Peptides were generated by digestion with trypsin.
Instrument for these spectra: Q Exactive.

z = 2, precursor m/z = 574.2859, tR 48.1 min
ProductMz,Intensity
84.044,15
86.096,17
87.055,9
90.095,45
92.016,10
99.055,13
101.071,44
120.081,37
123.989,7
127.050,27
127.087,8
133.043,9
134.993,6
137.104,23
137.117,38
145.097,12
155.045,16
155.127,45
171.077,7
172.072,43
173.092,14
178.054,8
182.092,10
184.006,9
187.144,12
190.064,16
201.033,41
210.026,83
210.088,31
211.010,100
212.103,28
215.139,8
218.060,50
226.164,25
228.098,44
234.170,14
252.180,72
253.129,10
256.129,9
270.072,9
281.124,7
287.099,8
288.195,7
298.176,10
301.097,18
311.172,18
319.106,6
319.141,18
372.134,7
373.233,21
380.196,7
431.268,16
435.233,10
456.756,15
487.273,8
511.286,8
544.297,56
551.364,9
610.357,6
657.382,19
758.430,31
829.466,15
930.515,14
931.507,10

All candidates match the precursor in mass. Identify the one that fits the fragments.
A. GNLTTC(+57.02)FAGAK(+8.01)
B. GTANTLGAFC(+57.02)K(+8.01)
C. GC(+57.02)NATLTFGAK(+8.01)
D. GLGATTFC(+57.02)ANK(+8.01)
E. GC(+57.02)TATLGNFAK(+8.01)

E
b and y ions that find a matching peak: 3 for A, 1 for B, 4 for C, 1 for D and 11 for E.

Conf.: near certain
Identified fragments: 86.096 is imm L/I | 87.055 is imm N | 120.081 is imm F | 133.043 is imm C(cam) | 137.117 is y1-H2O | 155.127 is y1 | 190.064 is a2 | 218.060 is b2 | 226.164 is y2 | 301.097 is b3-H2O | 319.106 is b3 | 319.141 is int. GNF | 372.134 is b4-H2O | 373.233 is y3 | 456.756 is y9-H2O^2+ | 487.273 is y4 | 544.297 is y5 | 657.382 is y6 | 758.430 is y7 | 829.466 is y8 | 930.515 is y9